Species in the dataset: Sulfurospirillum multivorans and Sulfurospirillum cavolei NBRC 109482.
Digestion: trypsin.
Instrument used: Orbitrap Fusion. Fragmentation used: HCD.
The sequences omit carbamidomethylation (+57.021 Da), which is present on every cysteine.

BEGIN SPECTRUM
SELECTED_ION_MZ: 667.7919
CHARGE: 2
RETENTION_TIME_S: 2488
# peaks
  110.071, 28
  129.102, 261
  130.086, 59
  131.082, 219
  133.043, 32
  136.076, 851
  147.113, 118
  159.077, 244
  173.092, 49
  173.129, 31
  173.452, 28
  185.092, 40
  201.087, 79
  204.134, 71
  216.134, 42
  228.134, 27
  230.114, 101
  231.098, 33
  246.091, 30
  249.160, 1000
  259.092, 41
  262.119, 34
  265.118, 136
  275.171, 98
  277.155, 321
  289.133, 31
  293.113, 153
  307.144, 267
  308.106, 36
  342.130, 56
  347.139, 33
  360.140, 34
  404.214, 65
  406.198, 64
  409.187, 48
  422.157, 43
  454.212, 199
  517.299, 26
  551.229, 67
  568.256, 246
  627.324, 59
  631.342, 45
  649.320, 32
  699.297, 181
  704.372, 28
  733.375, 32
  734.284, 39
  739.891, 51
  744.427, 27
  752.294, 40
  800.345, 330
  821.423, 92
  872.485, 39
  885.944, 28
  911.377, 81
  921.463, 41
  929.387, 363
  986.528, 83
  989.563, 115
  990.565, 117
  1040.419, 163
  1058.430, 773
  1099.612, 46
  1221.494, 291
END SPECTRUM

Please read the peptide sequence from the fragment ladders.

Precursor at m/z 667.7919 and 2+, hence neutral mass 1333.569 Da.

y ions read from the C-terminal end; the starting point is water plus a proton (19.018):
y1 147.113: +128.095 = K
y2 307.144: +160.031 = C(+57.02)
y3 454.212: +147.068 = F
y4 568.256: +114.044 = N
y5 699.297: +131.041 = M
y6 800.345: +101.048 = T
y7 929.387: +129.042 = E
y8 1058.430: +129.043 = E
y9 1221.494: +163.064 = Y
Mass difference, last y ion to MH+: 113.08 = L/I

Stepping through the b ions from the N-terminus, beginning from a proton (1.007):
b2 277.155: +276.148 = possibly L/I + Y
b3 406.198: +129.043 = E

Spectrum assigned to IYEETMNFCK (calc. 1333.568 Da). Note that the steps do not separate L from I.

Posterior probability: 99%
Peak labels: a2 at 249.160 | imm Y at 136.076 | y8 at 1058.430 | y7 at 929.387 | y6 at 800.345 | b2 at 277.155 | y9 at 1221.494 | y2 at 307.144 | y1-H2O at 129.102 | y4 at 568.256 | y3 at 454.212 | y5 at 699.297 | y8-H2O at 1040.419 | YE internal at 293.113 | YE-CO internal at 265.118 | y1 at 147.113 | y7-H2O at 911.377 | y4-NH3 at 551.229 | b3 at 406.198 | y1-NH3 at 130.086 | EET-H2O internal at 342.130 | YEE internal at 422.157 | EE internal at 259.092 | FC internal at 308.106 | EET internal at 360.140 | NF internal at 262.119 | TMN internal at 347.139 | ET internal at 231.098 | imm C(cam) at 133.043 | y2-H2O at 289.133 | MN internal at 246.091
Probably mixed in: SAAEYANGHINGAINIEAGK, 3+, precursor 667.33. Ions: b2 at 159.077 | y2 at 204.134 | b3 at 230.114 | y3 at 275.171 | y4 at 404.214 | y5 at 517.299 | y6 at 631.342 | y7 at 744.427 | y9 at 872.485 | y10 at 986.528 | y11 at 1099.612